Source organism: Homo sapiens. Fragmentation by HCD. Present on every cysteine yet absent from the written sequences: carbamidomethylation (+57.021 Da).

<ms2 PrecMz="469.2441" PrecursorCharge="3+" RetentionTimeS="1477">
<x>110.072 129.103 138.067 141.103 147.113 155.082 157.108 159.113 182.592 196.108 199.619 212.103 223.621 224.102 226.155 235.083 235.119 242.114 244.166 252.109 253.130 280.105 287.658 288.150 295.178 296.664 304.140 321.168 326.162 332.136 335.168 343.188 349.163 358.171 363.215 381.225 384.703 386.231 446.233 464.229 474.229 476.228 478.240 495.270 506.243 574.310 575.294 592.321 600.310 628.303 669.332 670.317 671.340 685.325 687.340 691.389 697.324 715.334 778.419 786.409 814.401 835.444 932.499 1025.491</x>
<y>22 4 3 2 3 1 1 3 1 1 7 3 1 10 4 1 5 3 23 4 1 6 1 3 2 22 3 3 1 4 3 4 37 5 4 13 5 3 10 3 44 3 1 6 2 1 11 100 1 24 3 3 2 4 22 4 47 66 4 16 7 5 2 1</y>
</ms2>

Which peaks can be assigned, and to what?
y1 at 147.113; y2 at 244.166; y3 at 381.225; y4 at 495.270; y5 at 592.321; y5²⁺ at 296.664; y6 at 691.389; y7 at 778.419; y8 at 835.444; y9 at 932.499; b2 at 343.188; b3 at 474.229; b5 at 628.303; b6 at 715.334; b6²⁺ at 358.171; b7 at 814.401; b9 at 1025.491; y1-H2O at 129.103; y2-H2O at 226.155; y3-H2O at 363.215; y4-NH3 at 478.240; y5-NH3 at 575.294; y5-NH3²⁺ at 288.150; b2-NH3 at 326.162; b6-H2O at 697.324; b6-H2O²⁺ at 349.163; a3 at 446.233; a5 at 600.310; a6 at 687.340; a7 at 786.409; int(PG) at 155.082; int(PN) at 212.103; int(PGS-H2O) at 224.102; int(HP) at 235.119; int(PGS) at 242.114; int(NH) at 252.109; H immonium at 110.072

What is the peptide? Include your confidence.
1. RWMPGSVPNHPK, probability 0.99